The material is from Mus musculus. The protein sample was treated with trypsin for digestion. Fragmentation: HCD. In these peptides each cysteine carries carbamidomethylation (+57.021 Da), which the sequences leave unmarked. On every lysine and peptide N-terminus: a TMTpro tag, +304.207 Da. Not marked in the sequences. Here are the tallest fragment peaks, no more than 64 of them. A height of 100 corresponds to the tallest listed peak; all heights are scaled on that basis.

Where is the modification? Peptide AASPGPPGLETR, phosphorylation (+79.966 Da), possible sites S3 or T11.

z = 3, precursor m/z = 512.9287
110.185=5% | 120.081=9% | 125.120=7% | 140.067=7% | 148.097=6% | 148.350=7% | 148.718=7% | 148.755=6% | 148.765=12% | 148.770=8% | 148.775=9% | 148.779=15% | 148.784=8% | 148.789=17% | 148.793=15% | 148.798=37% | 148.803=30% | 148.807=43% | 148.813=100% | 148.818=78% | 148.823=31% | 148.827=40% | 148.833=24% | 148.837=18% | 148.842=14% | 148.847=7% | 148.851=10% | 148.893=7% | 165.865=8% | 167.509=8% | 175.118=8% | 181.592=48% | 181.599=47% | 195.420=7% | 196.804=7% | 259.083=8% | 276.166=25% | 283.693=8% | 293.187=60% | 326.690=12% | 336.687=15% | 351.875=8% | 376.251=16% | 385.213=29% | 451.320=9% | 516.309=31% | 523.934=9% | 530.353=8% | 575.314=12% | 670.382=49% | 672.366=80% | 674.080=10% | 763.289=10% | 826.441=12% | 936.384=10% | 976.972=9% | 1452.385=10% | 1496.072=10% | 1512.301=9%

Position of the modification: S3. Written out: AAS[Phospho]PGPPGLETR. Evidence: y2 at 276.166, y7²⁺ at 385.213 and y6 at 672.366. Fits S3. Does not fit T11.

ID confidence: very strong
Ion assignments:
- 175.12: y1
- 276.17: y2
- 336.69: y6²⁺
- 376.25: b1
- 385.21: y7²⁺
- 516.31: b3-H3PO4
- 575.31: y5
- 670.38: b5-H3PO4
- 672.37: y6
- 826.44: y8